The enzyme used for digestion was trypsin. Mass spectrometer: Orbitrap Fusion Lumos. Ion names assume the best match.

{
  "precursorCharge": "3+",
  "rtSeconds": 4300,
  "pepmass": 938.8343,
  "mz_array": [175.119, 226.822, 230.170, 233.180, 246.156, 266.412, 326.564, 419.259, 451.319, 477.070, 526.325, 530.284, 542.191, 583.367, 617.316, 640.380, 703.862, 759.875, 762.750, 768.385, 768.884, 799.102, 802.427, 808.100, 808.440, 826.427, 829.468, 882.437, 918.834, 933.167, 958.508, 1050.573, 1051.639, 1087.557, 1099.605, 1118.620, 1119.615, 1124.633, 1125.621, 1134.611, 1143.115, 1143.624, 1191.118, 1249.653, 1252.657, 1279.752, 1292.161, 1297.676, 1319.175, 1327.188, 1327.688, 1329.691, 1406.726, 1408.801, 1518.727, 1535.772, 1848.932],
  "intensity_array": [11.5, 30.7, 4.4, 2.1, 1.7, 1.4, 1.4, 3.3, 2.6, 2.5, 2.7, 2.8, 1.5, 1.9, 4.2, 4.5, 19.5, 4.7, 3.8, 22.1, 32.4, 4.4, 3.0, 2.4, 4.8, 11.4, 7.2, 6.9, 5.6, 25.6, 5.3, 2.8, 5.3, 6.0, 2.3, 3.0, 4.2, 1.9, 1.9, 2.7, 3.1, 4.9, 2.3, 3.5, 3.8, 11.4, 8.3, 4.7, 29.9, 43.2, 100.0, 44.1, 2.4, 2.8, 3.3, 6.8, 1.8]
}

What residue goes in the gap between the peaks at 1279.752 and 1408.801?
Observed difference: 129.049. Matching residue: glutamate (E). Residue mass: 129.043.

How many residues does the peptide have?
Residues: 18.

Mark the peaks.
175.12 is y1 +R, 246.16 is y2 +A, 530.28 is y4 +HF, 617.32 is y5 +S, 829.47 is y7 +LV, 958.51 is y8 +E, 1087.56 is y9 +E, 1406.73 is y11 +YR, 703.86 is y11^2+, 1535.77 is y12 +E, 768.39 is y12^2+, 882.44 is y14^2+ +LD, 419.26 is b1 +[TMTpro]-N, 1051.64 is b4 +K[TMTpro]AE, 526.33 is b4^2+, 1279.75 is b6 +LD, 640.38 is b6^2+, 1408.80 is b7 +E, 1099.61 is b13^2+, 1143.12 is b14^2+ +S, 1518.73 is y12-NH3, 759.88 is y12-NH3^2+, 1134.61 is b14-NH3^2+, 933.17 is prec-NH3^3+, 768.88 is y12^2+ 13C, 1143.62 is b14^2+ 13C

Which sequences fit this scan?
1. [TMTpro]-NK[TMTpro]AELDEYREELVSHFAR	near certain, 99%

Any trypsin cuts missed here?
The missed-cleavage count is 2, with no cut after K2 and R9.

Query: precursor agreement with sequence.
The theoretical value, m/z 938.8392, yields a relative error of -5.2 ppm.

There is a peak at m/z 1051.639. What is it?
m/z 1051.639 corresponds to b4, i.e. the first 4 residues (NKAE), charge 1+.